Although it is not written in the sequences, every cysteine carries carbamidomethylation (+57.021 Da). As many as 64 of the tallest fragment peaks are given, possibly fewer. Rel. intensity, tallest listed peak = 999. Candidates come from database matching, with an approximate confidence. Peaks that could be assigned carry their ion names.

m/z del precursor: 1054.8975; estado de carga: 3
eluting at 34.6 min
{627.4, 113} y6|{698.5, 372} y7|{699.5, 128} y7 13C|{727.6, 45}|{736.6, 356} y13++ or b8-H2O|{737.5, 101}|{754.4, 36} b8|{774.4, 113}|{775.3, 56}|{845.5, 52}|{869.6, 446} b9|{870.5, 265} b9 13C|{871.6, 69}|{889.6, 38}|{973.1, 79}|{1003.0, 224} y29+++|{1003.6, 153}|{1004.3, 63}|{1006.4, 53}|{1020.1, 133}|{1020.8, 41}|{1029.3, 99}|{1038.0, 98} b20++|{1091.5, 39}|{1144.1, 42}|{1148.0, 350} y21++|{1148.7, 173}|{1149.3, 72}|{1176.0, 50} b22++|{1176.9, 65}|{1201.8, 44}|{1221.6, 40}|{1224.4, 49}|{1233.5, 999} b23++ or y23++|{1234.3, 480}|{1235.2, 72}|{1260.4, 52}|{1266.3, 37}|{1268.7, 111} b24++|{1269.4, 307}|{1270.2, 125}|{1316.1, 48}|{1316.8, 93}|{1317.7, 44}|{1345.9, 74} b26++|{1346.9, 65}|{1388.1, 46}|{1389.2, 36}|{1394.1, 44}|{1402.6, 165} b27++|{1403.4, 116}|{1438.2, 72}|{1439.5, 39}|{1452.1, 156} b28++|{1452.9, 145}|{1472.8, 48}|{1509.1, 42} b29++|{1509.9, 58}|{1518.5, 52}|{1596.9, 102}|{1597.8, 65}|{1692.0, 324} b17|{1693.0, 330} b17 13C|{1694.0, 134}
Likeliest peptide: RTGLVGIGDGPEVLVLDPERFEDAPGIVNK, probability 0.90
PTMs: none
Calculated monoisotopic mass: 3161.6721 Da
Intensity explained: 54%
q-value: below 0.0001
Protein match: Cell division protein SepF (sepF, A0AAC9QUH1)
Position in protein: 58-87
Order not fixed by the main ion series: T2-G8, G10-D17, P18-R20, F21-E22, P25-G26

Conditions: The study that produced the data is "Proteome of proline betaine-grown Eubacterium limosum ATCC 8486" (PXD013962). In terms of species, the sample is from Eubacterium limosum. Experimental condition: strain: ATCC 8486; material: cells; medium: defined medium with 50 mM proline betaine; treatment: growth substrate proline betaine. Cleavage enzyme: trypsin. Note that the instrument was Orbitrap Fusion. MS2 resolution: low (0.5 m/z tolerance).